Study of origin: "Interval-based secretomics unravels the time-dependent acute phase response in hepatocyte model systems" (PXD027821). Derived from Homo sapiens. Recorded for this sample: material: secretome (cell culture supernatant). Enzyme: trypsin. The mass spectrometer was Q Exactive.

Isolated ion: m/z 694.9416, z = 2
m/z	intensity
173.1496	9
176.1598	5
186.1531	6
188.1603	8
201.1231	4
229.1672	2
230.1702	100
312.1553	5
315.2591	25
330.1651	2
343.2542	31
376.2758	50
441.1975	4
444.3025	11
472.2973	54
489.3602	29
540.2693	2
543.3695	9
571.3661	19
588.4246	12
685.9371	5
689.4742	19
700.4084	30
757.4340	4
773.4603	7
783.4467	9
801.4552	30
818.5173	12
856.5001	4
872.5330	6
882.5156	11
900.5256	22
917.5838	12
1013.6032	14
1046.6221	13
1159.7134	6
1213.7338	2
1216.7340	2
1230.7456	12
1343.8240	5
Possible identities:
- (+229.16)-LEVETVIK(+229.16) 0.99
Modifications: a TMT 6/10/11-plex tag on the N-terminus and a TMT 6/10/11-plex tag on K8
Calculated monoisotopic mass: 1387.8692 Da
Mass error: -0.4 ppm
Explained intensity: 88%
Bond coverage: 7 of 7
Protein match: Utrophin (UTRN, P46939)
Location: 1490-1497
Protein's organism: Homo sapiens
Neutral mass: 1387.869 Da
Marked peaks: 376.2758 -> y1 | 489.3602 -> y2 | 588.4246 -> y3 | 689.4742 -> y4 | 818.5173 -> y5 | 917.5838 -> y6 | 1046.6221 -> y7 | 343.2542 -> b1 | 472.2973 -> b2 | 571.3661 -> b3 | 700.4084 -> b4 | 801.4552 -> b5 | 900.5256 -> b6 | 1013.6032 -> b7 | 783.4467 -> b5-H2O | 882.5156 -> b6-H2O | 315.2591 -> a1 | 444.3025 -> a2 | 543.3695 -> a3 | 773.4603 -> a5 | 872.5330 -> a6 | 685.9371 -> parent-H2O²⁺ | 201.1231 -> int. TV | 312.1553 -> int. VET-H2O | 330.1651 -> int. VET | 230.1702 -> tag ion